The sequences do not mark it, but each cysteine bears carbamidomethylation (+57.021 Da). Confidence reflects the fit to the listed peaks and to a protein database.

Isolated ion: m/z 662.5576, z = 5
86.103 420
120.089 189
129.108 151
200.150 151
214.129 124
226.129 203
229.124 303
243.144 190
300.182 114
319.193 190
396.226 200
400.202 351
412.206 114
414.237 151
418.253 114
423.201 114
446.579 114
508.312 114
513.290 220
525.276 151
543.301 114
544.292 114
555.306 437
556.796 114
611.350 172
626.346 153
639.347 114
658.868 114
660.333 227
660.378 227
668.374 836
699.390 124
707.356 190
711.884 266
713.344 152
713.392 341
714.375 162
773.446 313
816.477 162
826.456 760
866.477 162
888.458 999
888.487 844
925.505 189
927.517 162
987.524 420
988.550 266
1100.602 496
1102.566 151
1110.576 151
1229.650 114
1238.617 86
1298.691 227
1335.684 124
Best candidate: RNELFLDVLESVNLLMSPQGQVLSAHVSGR, 0.90
PTMs: none
Error: +5.1 ppm
Bond coverage: 10 of 29
Protein's organism: Homo sapiens
Observed mass: 3307.752 Da
Residues whose order the peaks leave open: R1-D7, S11-M16, S17-Q21, H26-R30
Ions assigned:
m/z 555.306: y5
m/z 626.346: y6 +A
m/z 826.456: y8 +LS
m/z 925.505: y9 +V
m/z 711.884: y14(2+)
m/z 888.458: b7
m/z 987.524: b8 +V
m/z 1100.602: b9 +L
m/z 1229.650: b10 +E
m/z 1298.691: b23(2+)
m/z 214.129: y2-H2O
m/z 414.237: internal-SVNL

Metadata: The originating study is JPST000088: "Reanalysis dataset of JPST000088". Taxonomy: Homo sapiens. Proteolytic enzyme: trypsin. Acquisition was done on TripleTOF 5600.